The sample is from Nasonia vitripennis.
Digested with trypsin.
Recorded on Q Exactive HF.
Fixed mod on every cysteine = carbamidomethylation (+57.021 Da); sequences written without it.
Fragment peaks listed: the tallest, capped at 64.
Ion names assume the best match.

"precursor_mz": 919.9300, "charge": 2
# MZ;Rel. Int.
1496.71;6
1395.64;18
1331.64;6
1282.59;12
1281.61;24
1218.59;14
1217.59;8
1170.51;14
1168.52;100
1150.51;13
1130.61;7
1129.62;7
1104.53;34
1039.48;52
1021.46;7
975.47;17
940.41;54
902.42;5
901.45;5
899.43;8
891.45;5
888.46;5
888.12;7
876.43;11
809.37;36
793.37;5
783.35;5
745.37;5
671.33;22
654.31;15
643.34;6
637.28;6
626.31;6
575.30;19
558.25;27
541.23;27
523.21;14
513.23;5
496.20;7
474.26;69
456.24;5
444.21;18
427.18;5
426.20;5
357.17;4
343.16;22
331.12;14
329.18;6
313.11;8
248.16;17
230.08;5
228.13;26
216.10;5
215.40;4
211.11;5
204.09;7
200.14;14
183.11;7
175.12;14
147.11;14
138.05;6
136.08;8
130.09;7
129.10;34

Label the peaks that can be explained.
1168.52,y10
474.26,y4
940.41,y8
1039.48,y9
809.37,y7
129.10,y1-H2O
541.23,b5-NH3
558.25,b5
228.13,b2
1281.61,y11
671.33,b6
343.16,b3
575.30,y5
444.21,b4
1395.64,y12
975.47,y9-CH4SO
248.16,y2
654.31,b6-NH3
147.11,y1
331.12,internal-NDT
200.14,a2
1150.51,y10-H2O
313.11,internal-NDT-H2O
130.09,y1-NH3
1021.46,y9-H2O
329.18,internal-TNI
1496.71,y13
643.34,a6
456.24,y4-H2O
426.20,b4-H2O
216.10,internal-TN
230.08,internal-ND
783.35,b7-NH3
211.11,b2-NH3
427.18,b4-NH3
357.17,internal-NIE

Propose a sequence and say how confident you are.
* LNDTNIEVMSM[Oxidation]TPETK [very likely]
* LNDTNIEVM[Oxidation]SMTPETK [long shot]

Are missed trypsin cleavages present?
No site was missed.

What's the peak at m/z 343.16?
Ion: b3. m/z: 343.16. Corresponds to the first 3 residues (LND), charge 1+.